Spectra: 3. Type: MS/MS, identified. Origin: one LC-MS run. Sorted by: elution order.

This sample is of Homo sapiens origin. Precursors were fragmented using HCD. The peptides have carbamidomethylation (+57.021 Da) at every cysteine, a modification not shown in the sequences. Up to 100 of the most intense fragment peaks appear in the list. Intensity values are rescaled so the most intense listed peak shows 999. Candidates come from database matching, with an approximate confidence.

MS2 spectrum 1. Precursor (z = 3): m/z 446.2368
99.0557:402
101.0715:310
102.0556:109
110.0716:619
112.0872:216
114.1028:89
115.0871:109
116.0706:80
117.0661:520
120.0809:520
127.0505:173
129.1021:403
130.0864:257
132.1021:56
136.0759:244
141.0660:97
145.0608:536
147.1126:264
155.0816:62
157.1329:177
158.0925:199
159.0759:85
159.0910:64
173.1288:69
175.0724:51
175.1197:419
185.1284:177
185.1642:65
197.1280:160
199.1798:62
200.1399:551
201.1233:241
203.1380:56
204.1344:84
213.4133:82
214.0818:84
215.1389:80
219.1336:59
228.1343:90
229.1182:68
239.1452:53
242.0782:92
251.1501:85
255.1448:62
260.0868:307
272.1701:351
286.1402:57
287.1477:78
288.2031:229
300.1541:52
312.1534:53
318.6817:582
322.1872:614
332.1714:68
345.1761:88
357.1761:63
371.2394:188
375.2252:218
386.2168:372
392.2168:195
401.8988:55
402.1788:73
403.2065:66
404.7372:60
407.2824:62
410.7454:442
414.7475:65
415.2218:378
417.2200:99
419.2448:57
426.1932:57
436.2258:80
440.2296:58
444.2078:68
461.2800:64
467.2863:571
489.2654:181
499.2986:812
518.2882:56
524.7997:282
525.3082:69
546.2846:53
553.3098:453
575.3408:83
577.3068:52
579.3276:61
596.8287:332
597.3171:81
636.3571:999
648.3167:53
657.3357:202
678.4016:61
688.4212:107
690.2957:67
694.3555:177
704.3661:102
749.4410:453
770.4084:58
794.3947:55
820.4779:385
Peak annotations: 636.36 (y5), 499.30 (y4), 110.07 (immonium H), 322.19 (internal-ALH), 318.68 (y5++), 467.29 (y8++), 200.14 (internal-IN-CO), 145.06 (b2), 117.07 (a2), 553.31 (y10++), 749.44 (y6), 410.75 (y7++), 175.12 (y1), 820.48 (y7), 386.22 (y3), 272.17 (y2), 596.83 (y11++), 260.09 (internal-SGD), 524.80 (y9++), 201.12 (internal-DI-CO), 375.23 (y6++), 112.09 (immonium R-NH3), 158.09 (y1-NH3), 157.13 (internal-IA-CO), 185.13 (internal-IA), 127.05 (b2-H2O), 242.08 (internal-SGD-H2O), 228.13 (internal-IN), 251.15 (internal-LH), 214.08 (b3-H2O), 229.12 (internal-DI), 357.18 (internal-GDIA), 255.14 (y2-NH3), 440.23 (precursor-H2O+++), 286.14 (internal-GDI), 300.15 (internal-DIA), 175.07 (internal-SS)
Match: GSSGDIALHINPR
Probability: 0.99
Also possible: -
Precursor mass error: -0.7 ppm

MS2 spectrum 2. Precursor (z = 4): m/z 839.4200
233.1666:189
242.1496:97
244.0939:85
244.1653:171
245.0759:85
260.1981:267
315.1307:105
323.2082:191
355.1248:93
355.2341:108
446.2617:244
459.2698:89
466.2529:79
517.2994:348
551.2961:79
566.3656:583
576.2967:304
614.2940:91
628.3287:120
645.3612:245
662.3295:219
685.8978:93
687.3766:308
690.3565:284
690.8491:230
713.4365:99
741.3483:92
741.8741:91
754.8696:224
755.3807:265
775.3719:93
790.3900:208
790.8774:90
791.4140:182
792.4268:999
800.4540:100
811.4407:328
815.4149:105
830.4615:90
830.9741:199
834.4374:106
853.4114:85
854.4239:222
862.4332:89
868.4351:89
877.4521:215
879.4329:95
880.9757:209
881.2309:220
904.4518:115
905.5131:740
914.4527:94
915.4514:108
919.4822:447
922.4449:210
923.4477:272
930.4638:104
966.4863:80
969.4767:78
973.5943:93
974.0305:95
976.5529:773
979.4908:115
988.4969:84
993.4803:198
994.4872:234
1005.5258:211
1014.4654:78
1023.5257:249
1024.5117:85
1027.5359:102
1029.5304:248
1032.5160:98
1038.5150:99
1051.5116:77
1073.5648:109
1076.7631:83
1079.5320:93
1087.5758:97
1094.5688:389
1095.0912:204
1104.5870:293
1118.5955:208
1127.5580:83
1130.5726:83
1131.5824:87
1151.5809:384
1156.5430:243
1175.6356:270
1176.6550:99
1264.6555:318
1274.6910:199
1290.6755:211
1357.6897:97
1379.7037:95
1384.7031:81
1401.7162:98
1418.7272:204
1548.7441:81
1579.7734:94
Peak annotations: 792.43 (y7), 976.55 (y9), 905.51 (y8), 1094.57 (b10), 1151.58 (b11), 517.30 (y5), 811.44 (b7), 1264.66 (b12), 576.30 (b11++), 1104.59 (y10), 690.36 (b13++), 1175.64 (y11), 260.20 (y2), 1023.53 (b9), 645.36 (y6), 446.26 (y4), 754.87 (b14++), 854.42 (b16++), 1005.53 (b9-H2O), 1290.68 (y12), 790.39 (b15++), 1418.73 (y13), 628.33 (y6-NH3), 979.49 (y18-NH3++), 355.23 (b3), 315.13 (internal-QDA), 815.41 (y15-NH3++), 1032.52 (b19++), 1401.72 (y13-NH3), 242.15 (internal-LQ), 1087.58 (y10-NH3), 879.43 (y16-NH3++), 1379.70 (b13), 914.45 (y17-H2O++), 1579.77 (b15), 245.08 (internal-DE), 244.09 (internal-QD), 1130.57 (y21++)
Match: LLQANRDPDAGIDEAQVEQDAQALFQAGELK via the M+1 peak
Probability: 0.90
Also possible: -

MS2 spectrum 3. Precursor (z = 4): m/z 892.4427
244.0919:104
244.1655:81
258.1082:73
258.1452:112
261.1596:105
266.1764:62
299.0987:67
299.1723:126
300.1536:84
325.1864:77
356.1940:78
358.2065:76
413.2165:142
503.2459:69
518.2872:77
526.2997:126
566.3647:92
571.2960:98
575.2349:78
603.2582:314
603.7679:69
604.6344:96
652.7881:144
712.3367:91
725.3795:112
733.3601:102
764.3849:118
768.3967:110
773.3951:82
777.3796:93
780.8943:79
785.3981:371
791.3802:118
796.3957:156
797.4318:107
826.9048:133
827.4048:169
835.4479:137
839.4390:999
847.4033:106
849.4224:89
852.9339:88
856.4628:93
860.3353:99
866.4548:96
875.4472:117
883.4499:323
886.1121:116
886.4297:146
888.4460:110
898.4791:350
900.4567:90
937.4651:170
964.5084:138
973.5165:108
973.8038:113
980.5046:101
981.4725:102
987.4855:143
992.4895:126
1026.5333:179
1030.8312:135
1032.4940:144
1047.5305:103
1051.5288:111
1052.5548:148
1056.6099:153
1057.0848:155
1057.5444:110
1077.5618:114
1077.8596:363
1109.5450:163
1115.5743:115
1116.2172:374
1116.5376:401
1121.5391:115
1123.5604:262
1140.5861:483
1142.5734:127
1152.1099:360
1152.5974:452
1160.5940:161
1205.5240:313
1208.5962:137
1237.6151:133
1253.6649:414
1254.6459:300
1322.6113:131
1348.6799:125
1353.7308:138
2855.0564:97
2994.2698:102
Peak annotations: 1140.59 (y9), 1253.66 (y10), 785.40 (y6), 898.48 (y7), 1123.56 (y9-NH3), 1026.53 (y8), 796.40 (y20+++), 1032.49 (b8-NH3), 413.22 (y3), 526.30 (y4), 258.15 (y2-H2O), 981.47 (b24+++)
Match: [+42.0106]-CKHPEAKRMPCAEDYLSVVLNQLCVLHEK
Probability: 0.90
Also possible: -
Precursor mass error: +3.2 ppm